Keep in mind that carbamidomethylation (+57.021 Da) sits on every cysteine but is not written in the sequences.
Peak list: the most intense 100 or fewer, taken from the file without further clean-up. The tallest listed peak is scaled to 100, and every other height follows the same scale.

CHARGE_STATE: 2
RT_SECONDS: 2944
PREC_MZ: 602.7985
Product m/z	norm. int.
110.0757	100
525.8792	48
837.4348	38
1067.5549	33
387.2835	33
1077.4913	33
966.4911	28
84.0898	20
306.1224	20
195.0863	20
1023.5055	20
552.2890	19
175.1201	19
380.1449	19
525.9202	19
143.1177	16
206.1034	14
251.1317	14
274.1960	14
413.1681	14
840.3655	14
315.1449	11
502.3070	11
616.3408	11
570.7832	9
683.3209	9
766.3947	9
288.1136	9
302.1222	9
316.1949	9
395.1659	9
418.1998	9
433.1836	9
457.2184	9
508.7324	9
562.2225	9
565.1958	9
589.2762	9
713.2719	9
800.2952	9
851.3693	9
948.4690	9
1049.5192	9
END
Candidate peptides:
* HTEATYDLVR | 99%
Mods: none; Chemical formula: C52H81N15O18; Precursor mass error: -4.9 ppm; Matched intensity: 23%; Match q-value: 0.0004; Species: Helicobacter pylori; Measured neutral mass: 1203.582 Da
Peak labels: [(175.1201, "y1"), (380.1449, "internal TYD"), (502.3070, "y4"), (766.3947, "y6"), (837.4348, "y7"), (948.4690, "y8-18"), (966.4911, "y8"), (1049.5192, "y9-18"), (1067.5549, "y9")]

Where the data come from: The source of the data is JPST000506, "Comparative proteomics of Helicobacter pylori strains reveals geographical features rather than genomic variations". Sample conditions: organism: Helicobacter pylori. The digesting enzyme was trypsin.